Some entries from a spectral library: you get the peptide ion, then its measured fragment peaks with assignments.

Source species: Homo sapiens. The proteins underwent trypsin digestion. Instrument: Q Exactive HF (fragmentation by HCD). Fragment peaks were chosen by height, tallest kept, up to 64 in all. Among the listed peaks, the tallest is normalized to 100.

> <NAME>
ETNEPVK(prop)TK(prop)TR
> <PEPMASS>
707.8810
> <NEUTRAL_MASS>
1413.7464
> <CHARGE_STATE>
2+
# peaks
102.056  6 <a1>; 104.616  3; 104.727  1; 129.103  2; 130.098  3; 136.076  3
140.071  3; 140.107  8; 169.134  7 <PV-CO internal>; 175.119  6 <y1>; 185.056  2; 185.092  4
195.077  7; 197.129  3 <PV internal>; 199.072  2; 203.103  4 <a2>; 213.087  7 <b2-H2O>; 214.155  2
216.099  6 <TN internal>; 226.083  10 <NE-H2O internal>; 231.098  4 <b2>; 244.094  14 <NE internal>; 276.167  6 <y2>; 283.105  9
287.098  4; 303.252  3; 309.120  12; 327.130  16 <b3-H2O>; 329.109  3; 341.145  2 <NEP internal>
345.142  7 <b3>; 372.189  3; 373.234  2 <y5++>; 381.250  4 <PVK(prop) internal>; 411.151  2; 421.135  3
422.768  2 <y6++>; 428.180  2; 438.162  2; 439.149  4; 446.191  2 <a4>; 456.173  6 <b4-H2O>
457.168  2; 460.288  9 <y3>; 462.286  2 <y7-H2O++>; 471.293  31 <y7++>; 474.184  4 <b4>; 553.228  2 <b5-H2O>
561.337  27 <y4>; 574.827  4; 682.328  5; 688.407  2; 727.448  1 <y5-H2O>; 745.459  31 <y5>
753.398  2; 844.528  11 <y6>; 923.569  2 <y7-H2O>; 924.561  2 <y7-NH3>; 941.580  100 <y7>; 1014.525  5
1052.609  3 <y8-H2O>; 1070.622  9 <y8>; 1184.670  6 <y9>; 1296.665  2
END
Est. probability: 0.90